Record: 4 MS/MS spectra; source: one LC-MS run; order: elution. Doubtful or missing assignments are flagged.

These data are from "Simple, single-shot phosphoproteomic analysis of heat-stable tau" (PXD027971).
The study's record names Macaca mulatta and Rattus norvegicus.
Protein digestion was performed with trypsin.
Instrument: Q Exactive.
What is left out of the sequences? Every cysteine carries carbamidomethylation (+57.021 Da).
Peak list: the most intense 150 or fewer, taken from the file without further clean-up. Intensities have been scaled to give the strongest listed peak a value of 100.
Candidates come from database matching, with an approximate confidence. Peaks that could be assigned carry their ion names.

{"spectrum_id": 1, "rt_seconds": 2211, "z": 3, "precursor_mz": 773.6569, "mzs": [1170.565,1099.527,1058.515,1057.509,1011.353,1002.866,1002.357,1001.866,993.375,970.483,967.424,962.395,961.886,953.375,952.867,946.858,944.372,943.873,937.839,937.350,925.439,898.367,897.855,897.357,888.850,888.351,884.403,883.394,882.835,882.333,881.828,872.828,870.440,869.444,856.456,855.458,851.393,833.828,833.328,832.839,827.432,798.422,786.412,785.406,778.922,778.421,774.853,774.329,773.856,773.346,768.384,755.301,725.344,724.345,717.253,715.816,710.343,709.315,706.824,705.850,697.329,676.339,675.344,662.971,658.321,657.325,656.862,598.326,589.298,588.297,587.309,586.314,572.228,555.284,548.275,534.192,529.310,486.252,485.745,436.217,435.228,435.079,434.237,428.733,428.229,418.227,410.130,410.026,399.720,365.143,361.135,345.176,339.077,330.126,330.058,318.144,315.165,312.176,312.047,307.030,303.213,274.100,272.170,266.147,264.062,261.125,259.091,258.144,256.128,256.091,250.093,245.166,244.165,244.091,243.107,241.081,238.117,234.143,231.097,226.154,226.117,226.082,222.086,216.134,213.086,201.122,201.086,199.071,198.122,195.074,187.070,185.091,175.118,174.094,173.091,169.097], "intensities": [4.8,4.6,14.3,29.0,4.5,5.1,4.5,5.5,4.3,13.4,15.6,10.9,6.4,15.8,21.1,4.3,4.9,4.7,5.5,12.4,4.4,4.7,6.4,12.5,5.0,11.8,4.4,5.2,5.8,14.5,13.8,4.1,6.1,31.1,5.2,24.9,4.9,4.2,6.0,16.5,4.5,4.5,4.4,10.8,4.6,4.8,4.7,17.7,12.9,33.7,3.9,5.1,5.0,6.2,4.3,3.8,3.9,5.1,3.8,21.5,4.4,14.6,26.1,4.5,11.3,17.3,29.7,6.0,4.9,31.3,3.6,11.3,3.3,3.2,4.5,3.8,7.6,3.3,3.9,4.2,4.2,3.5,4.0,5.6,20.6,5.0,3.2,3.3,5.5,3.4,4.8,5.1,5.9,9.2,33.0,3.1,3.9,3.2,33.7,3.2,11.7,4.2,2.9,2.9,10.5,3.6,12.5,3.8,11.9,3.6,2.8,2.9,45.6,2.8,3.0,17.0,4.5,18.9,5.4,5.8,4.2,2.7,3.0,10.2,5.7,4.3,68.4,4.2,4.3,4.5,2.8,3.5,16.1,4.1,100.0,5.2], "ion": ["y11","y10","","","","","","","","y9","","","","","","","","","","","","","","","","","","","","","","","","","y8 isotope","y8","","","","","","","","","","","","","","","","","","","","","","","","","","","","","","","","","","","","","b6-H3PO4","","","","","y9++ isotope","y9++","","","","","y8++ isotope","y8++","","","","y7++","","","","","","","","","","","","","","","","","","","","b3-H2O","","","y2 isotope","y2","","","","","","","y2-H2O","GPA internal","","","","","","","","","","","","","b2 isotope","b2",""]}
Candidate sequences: {"ATTDNS[+79.9663]PS[+79.9663]SKAEDGPAKEEPK": "40%", "ATTDNS[+79.9663]PSS[+79.9663]KAEDGPAKEEPK": "35%", "ATTDNSPS[+79.9663]S[+79.9663]KAEDGPAKEEPK": "5%", "something unlisted": "20%"}

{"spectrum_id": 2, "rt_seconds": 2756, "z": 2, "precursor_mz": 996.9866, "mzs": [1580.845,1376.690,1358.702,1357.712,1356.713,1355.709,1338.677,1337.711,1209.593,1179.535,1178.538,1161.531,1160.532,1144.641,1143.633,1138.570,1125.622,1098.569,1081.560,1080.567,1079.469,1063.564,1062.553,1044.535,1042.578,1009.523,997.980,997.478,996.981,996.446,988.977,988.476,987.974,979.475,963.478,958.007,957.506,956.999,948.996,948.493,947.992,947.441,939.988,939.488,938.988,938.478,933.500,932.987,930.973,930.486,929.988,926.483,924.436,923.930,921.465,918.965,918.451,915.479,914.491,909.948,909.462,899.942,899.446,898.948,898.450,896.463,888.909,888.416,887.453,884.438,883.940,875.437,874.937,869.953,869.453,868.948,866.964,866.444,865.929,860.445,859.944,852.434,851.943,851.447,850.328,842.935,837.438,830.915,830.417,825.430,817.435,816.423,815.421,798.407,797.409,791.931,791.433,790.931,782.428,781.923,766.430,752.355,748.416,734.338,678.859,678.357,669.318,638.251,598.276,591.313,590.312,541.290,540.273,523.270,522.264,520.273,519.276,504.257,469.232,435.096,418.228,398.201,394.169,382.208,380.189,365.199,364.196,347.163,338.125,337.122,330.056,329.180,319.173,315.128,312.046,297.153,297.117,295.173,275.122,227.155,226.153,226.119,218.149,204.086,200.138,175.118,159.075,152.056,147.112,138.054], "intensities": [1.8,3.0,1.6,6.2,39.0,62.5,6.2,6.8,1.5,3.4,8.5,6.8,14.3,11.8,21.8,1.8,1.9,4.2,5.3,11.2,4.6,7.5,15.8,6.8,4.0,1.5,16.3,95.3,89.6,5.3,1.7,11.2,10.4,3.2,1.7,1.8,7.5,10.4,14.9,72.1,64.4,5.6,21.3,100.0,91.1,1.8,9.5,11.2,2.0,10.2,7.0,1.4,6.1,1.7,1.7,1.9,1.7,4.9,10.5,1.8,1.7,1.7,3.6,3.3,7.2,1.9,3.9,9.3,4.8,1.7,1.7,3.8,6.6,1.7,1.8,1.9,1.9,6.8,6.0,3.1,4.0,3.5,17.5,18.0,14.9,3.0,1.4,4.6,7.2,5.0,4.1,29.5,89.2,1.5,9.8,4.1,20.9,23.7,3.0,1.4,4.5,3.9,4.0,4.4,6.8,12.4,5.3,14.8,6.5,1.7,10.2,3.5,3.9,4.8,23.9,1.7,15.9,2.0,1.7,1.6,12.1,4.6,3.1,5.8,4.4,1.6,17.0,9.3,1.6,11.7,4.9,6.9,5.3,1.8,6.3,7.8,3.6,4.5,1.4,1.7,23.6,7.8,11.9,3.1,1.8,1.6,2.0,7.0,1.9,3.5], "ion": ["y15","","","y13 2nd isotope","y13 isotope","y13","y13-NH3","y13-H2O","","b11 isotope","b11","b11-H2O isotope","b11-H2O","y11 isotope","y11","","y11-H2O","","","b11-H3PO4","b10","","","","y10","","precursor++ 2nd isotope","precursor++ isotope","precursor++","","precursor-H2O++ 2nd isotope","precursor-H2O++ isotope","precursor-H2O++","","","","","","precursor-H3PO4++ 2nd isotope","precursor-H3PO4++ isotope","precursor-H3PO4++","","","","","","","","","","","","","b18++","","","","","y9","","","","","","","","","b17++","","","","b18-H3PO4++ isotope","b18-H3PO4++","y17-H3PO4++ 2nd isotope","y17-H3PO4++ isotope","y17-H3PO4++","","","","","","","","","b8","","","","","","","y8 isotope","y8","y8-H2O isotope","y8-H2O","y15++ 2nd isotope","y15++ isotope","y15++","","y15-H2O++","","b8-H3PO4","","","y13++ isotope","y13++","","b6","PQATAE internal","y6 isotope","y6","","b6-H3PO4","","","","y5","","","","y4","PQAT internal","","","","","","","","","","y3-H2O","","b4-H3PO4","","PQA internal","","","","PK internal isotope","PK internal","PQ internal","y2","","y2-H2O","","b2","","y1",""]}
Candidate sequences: {"SASS[+79.9663]PKPDTKVPQATAEAK": "95%"}
Modifications: phosphorylation on S4

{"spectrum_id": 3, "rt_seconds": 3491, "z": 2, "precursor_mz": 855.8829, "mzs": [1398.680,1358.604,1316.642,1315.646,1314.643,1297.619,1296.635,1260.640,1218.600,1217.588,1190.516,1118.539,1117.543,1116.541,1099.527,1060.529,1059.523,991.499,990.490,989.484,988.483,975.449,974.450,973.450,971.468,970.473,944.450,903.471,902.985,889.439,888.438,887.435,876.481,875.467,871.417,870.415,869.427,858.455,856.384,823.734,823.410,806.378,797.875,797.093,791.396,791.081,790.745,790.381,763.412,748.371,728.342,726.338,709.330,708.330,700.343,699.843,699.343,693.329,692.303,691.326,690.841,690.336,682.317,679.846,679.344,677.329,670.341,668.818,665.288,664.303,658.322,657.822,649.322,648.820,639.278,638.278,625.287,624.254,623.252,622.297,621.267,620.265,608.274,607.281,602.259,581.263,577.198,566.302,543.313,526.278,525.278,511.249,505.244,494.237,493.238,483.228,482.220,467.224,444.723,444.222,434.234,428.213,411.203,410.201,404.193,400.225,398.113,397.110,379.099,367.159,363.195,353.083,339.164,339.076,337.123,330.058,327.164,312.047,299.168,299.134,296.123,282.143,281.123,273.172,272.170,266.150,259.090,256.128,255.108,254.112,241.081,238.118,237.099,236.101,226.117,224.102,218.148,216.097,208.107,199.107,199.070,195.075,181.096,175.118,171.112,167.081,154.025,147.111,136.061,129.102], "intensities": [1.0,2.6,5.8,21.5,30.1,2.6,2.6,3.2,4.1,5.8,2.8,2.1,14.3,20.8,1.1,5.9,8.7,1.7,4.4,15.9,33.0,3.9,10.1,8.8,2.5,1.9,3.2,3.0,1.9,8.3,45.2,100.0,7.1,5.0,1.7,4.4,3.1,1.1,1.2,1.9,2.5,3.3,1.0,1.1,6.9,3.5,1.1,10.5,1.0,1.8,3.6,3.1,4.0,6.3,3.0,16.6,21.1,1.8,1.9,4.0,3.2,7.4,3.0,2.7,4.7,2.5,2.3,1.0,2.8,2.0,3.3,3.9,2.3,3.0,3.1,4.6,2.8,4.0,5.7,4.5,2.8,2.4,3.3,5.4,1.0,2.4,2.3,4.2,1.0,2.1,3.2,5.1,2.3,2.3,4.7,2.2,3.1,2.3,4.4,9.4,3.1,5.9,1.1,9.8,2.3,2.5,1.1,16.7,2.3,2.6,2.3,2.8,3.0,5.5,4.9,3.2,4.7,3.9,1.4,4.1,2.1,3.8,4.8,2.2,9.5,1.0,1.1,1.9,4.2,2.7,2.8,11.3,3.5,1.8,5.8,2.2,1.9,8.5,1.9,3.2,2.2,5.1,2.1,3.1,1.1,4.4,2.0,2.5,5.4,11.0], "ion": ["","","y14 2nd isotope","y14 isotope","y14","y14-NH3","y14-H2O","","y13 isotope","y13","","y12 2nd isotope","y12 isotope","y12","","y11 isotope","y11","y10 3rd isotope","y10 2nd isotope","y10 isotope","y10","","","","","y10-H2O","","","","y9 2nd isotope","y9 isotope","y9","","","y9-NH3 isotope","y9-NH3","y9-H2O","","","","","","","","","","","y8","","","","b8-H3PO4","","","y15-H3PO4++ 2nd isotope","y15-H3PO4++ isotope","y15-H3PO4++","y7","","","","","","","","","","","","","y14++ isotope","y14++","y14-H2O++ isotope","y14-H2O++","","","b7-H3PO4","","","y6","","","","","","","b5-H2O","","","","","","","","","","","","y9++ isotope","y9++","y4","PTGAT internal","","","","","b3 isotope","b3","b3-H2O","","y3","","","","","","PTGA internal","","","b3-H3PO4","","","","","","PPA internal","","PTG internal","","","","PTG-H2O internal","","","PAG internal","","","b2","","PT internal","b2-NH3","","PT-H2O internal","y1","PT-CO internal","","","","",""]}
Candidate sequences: {"NTT[+79.9663]PTGATPPAGMASTR": "99%"}
Modifications: phosphorylation on T3

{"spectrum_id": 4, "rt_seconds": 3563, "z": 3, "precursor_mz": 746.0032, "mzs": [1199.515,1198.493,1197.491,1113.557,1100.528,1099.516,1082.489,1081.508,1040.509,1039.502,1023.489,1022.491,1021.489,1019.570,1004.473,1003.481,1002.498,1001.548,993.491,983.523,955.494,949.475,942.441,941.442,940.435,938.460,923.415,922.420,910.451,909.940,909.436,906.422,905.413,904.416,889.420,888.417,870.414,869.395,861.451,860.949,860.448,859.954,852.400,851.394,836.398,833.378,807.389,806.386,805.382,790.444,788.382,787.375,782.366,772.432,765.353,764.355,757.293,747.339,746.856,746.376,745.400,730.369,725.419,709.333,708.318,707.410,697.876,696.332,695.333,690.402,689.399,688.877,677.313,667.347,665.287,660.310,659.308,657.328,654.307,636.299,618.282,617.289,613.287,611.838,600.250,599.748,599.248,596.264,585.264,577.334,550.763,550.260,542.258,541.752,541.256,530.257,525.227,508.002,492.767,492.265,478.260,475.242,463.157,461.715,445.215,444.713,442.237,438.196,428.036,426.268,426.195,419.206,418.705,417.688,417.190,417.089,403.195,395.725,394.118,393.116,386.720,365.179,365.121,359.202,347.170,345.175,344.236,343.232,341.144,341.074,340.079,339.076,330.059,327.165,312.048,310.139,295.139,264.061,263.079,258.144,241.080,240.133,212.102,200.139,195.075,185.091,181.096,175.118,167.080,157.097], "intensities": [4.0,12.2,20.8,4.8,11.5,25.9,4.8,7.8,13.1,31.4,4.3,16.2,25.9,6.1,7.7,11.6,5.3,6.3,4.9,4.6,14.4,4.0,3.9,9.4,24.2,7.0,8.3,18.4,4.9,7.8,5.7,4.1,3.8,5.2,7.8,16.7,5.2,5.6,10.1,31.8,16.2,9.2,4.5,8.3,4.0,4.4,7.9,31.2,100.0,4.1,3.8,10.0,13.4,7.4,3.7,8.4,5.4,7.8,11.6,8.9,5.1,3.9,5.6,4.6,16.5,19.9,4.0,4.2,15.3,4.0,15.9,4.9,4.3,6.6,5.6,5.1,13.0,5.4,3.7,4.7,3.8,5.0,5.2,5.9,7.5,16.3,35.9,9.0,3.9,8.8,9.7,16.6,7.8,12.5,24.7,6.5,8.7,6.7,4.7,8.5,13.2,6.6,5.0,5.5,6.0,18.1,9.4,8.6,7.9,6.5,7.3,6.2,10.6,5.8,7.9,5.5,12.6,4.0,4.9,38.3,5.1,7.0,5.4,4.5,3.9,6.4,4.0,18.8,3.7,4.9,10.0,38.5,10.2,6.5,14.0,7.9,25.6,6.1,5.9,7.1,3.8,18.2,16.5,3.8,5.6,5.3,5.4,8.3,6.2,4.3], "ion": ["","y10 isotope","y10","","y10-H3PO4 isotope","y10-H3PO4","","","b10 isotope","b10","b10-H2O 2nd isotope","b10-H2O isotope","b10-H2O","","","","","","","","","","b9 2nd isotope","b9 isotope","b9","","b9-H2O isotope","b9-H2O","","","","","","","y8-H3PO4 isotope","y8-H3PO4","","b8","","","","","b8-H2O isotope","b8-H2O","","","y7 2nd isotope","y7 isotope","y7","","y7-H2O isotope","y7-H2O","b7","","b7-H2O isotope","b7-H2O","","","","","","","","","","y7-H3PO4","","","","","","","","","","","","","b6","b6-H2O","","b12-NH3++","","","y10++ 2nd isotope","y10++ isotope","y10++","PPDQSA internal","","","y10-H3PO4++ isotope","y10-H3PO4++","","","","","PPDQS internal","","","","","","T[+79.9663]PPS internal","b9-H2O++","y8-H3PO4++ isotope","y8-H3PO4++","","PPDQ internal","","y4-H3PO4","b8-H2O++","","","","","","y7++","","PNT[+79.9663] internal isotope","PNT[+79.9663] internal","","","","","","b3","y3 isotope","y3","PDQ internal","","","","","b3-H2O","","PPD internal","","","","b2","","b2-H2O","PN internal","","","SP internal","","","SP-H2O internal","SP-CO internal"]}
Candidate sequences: {"EKSPPDQSAVPNT[+79.9663]PPST[+79.9663]PVK": "90%", "EKSPPDQSAVPNT[+79.9663]PPS[+79.9663]TPVK": "10%"}
Modifications: phosphorylation on T13 and phosphorylation on T17